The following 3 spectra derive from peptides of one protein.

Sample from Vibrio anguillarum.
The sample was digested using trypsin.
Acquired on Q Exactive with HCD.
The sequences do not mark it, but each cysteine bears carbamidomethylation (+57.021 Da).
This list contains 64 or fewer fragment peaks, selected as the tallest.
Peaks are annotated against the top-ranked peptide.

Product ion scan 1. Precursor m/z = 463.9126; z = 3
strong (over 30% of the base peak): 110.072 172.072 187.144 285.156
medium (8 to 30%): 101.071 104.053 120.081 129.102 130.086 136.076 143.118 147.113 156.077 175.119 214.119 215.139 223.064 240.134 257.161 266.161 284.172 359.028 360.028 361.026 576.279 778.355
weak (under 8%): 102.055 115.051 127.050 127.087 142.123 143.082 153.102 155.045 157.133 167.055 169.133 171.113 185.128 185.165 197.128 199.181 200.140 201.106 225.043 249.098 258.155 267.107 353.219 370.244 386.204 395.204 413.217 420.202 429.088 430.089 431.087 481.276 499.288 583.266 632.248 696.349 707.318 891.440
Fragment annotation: y1 +K 147.113 | y2 +H 284.172 | y3 +E 413.217 | y4 +Y 576.279 | y5 +M 707.318 | y6 +A 778.355 | y7 +I 891.440 | b2 +TL 215.139 | b4 +GN 386.204 | b5 +L 499.288 | y1-H2O 129.102 | y1-NH3 130.086 | y2-H2O 266.161 | y3-H2O 395.204 | b2-H2O 197.128 | b5-H2O 481.276 | a2 187.144 | LG-CO internal 143.118 | IA-CO internal 157.133 | LG internal 171.113 | GN internal 172.072 | IA internal 185.128 | EH-H2O internal 249.098 | EH internal 267.107 | LGN internal 285.156 | imm E 102.055 | imm M 104.053 | imm H 110.072 | imm Y 136.076
Call: TLGNLIAMYEHK (very strong, 99%)

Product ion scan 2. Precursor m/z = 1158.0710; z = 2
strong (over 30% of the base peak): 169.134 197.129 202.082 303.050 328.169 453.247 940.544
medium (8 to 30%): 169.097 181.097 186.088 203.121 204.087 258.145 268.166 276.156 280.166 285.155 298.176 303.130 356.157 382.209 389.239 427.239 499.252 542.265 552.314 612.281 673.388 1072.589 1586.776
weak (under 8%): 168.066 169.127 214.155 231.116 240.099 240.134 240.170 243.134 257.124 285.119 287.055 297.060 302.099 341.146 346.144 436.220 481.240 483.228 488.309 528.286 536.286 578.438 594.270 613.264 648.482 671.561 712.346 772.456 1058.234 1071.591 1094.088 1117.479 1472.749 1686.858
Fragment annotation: y2 +EK 276.156 | y3 +L 389.239 | y4 +V 488.309 | y6 +NA 673.388 | y7 +V 772.456 | y9 +PA 940.544 | y10 +M 1071.591 | y15 1586.776 | b2 +SN 202.082 | b3 +T 303.130 | b5 +PV 499.252 | y2-H2O 258.145 | b3-H2O 285.119 | b5-H2O 481.240 | b6-H2O 612.281 | b6-NH3 613.264 | PAV internal 268.166 | TPV-H2O internal 280.166 | AVN internal 285.155 | TPV internal 298.176 | DGE internal 302.099 | PVM internal 328.169 | MVD internal 346.144 | PAVN internal 382.209 | PVMV internal 427.239 | PAVNA internal 453.247 | PVMVD internal 542.265 | PAVNAV internal 552.314
Call: SNTPVMVDGEDVMPAVNAVLEK (very strong, 99%)

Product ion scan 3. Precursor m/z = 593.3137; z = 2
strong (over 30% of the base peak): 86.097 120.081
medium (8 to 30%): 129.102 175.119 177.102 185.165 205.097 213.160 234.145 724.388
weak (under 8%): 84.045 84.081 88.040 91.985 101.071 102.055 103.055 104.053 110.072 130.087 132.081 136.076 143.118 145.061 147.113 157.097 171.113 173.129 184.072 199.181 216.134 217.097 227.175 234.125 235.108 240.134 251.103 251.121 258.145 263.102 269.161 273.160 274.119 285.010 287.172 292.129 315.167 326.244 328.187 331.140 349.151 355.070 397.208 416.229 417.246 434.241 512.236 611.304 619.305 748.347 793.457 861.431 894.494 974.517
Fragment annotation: y1 +K 147.113 | y2 +S 234.145 | y3 +Y 397.208 | y4 +D 512.236 | y5 +V 611.304 | y6 +L 724.388 | y8 +GI 894.494 | b2 +FG 205.097 | b3 +S 292.129 | b4 +G 349.151 | y1-H2O 129.102 | y1-NH3 130.087 | y2-H2O 216.134 | b3-H2O 274.119 | b4-H2O 331.140 | a2 177.102 | GI-CO internal 143.118 | GS internal 145.061 | GI internal 171.113 | LV-CO internal 185.165 | IL-CO internal 199.181 | LV internal 213.160 | IL internal 227.175 | SGI-H2O internal 240.134 | YS internal 251.103 | SGI internal 258.145 | GSGI internal 315.167 | ILV internal 326.244 | LVD internal 328.187 | imm K-NH3 84.081 | imm L/I 86.097 | imm D 88.040 | imm F 120.081 | imm Y 136.076
Call: FGSGILVDYSK (very strong, 99%)

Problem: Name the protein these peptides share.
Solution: Glucose-6-phosphate isomerase (pgi, A0AAW4B3J3).

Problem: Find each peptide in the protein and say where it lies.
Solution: FGSGILVDYSK (46-56), SNTPVMVDGEDVMPAVNAVLEK (106-127), TLGNLIAMYEHK (482-493).

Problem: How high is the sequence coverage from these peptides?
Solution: In residues: 45 of 550, or 8%.